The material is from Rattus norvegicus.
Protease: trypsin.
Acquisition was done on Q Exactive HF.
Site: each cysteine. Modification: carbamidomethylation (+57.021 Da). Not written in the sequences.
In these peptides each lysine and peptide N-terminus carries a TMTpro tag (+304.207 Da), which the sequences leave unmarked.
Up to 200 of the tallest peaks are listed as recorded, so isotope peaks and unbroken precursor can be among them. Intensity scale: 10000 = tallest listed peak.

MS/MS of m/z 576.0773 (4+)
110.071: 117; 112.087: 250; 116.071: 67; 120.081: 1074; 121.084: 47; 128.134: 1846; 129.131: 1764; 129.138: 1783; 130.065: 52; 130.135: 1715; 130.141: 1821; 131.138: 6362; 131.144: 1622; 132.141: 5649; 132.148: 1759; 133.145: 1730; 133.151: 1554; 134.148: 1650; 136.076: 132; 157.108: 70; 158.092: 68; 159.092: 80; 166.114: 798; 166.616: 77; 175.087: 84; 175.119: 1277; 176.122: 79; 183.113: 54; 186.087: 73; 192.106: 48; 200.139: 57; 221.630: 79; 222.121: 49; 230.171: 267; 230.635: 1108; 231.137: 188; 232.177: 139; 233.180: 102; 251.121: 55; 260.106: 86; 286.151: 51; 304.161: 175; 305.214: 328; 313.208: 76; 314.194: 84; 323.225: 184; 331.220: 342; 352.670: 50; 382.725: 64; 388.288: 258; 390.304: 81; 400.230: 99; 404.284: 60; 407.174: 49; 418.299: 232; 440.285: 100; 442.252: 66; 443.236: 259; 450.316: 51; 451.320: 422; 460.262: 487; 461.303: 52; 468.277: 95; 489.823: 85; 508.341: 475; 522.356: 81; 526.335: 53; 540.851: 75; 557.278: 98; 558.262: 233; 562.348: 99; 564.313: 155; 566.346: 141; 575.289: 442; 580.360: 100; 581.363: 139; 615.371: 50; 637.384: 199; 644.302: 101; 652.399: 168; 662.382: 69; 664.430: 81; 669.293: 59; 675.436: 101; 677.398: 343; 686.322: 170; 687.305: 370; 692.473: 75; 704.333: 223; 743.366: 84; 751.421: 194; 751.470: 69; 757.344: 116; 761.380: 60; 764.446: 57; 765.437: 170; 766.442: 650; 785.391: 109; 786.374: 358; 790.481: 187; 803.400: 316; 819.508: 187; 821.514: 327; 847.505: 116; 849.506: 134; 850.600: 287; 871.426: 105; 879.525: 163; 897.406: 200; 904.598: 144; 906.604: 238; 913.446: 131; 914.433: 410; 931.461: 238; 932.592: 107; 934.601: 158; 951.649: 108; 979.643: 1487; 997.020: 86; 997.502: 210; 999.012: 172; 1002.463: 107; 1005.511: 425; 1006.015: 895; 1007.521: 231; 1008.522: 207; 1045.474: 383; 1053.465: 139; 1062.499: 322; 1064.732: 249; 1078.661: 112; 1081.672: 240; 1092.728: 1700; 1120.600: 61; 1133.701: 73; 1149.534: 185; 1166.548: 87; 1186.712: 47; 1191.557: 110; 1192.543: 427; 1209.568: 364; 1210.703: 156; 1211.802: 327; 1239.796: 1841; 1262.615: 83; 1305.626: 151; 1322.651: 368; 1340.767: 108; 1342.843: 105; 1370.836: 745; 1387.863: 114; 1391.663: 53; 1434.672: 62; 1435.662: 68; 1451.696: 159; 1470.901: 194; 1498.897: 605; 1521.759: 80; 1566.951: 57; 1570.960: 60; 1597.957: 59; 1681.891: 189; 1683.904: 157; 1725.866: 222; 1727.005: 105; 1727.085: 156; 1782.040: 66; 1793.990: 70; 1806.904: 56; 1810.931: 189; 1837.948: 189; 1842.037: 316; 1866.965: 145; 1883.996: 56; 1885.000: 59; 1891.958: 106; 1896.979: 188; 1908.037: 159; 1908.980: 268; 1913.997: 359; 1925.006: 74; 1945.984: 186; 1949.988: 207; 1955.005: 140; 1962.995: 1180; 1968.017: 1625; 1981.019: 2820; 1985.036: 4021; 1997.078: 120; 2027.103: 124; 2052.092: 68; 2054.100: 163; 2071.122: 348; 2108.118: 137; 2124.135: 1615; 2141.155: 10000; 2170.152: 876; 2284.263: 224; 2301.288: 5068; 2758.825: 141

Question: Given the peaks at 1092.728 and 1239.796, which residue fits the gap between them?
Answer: The spacing comes out at 147.068. That corresponds to phenylalanine (F), residue mass 147.068.

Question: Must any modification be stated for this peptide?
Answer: No, nothing to report.

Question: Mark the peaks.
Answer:
112.087: imm(R-NH3)
120.081: imm(F)
121.084: imm(F) isotope
128.134: reporter
129.131: reporter
129.138: reporter
130.135: reporter
130.141: reporter
131.138: reporter
131.144: reporter
132.141: reporter
132.148: reporter
133.145: reporter
133.151: reporter
134.148: reporter
157.108: y1-H2O
158.092: y1-NH3
166.114: y2++
166.616: y2++ isotope
175.119: y1
176.122: y1 isotope
221.630: y3-H2O++
222.121: y3-NH3++
230.635: y3++
231.137: y3++ isotope
305.214: tag ion
313.208: y2-H2O
314.194: y2-NH3
331.220: y2
352.670: y5++
390.304: a1
407.174: internal FMQ
418.299: b1
442.252: y3-H2O
443.236: y3-NH3
460.262: y3
557.278: y4-H2O
558.262: y4-NH3
675.436: internal KEI
686.322: y5-H2O
687.305: y5-NH3
704.333: y5
785.391: y6-H2O
786.374: y6-NH3
790.481: b8-H2O++
803.400: y6
850.600: b2
913.446: y7-H2O
914.433: y7-NH3
931.461: y7
951.649: a3
979.643: b3
1045.474: y8-NH3
1062.499: y8
1064.732: a4
1092.728: b4
1191.557: y9-H2O
1192.543: y9-NH3
1209.568: y9
1211.802: a5
1239.796: b5
1305.626: y10-NH3
1322.651: y10
1342.843: a6
1370.836: b6
1434.672: y11-NH3
1451.696: y11
1470.901: a7
1498.897: b7
1597.957: b8
1727.005: b9
1842.037: b10
1866.965: y12-NH3
1883.996: y12
1885.000: y12 isotope
2301.288: prec

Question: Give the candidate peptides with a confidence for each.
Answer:
  LKEIFMQVEDERR (confidence 99%)